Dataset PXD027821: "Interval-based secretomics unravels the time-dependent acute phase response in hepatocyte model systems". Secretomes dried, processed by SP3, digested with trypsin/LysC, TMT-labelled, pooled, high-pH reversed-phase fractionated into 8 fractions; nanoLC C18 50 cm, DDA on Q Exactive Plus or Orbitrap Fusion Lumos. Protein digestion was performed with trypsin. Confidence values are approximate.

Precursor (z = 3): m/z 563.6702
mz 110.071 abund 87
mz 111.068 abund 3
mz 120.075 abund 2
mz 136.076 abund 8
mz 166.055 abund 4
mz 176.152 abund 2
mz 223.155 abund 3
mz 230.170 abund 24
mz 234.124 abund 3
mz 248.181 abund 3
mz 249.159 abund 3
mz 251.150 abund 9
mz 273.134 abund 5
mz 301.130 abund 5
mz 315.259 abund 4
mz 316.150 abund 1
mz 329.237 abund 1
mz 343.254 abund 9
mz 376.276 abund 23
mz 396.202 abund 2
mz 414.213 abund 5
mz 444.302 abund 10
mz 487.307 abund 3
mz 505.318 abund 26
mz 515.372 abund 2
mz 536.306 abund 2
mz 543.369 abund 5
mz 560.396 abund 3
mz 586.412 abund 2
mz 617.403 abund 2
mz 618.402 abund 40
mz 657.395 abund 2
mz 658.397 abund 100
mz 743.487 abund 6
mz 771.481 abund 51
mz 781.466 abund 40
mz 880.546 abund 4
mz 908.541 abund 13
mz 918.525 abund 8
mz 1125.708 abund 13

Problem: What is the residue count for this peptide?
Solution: 10 residues long.

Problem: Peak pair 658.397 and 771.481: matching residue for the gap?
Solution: The match is leucine or isoleucine (L/I): gap 113.084, residue mass 113.084.

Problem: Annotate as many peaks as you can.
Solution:
- b4, 658.397
- immonium H, 110.071
- b5, 771.481
- y4, 781.466
- y3, 618.402
- y2, 505.318
- tag ion, 230.170
- y1, 376.276
- b6, 908.541
- b2, 444.302
- internal LH, 251.150
- b1, 343.254
- immonium Y, 136.076
- y5, 918.525
- a5, 743.487
- b3, 543.369
- internal HY, 301.130
- internal LHY, 414.213
- internal HY-CO, 273.134
- a6, 880.546
- a1, 315.259
- y2-H2O, 487.307
- internal LH-CO, 223.155
- a3, 515.372
- b7++, 536.306
- internal TVD, 316.150

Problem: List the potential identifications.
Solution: [TMT6plex]-LTVDLHYLEK[TMT6plex] (confidence 99%)

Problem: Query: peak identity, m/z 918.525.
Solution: It is y5 at m/z 918.525: the last 5 residues (HYLEK), charge 1+.

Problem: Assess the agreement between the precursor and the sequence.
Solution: Theoretical m/z = 563.6711, thus error = -1.6 ppm.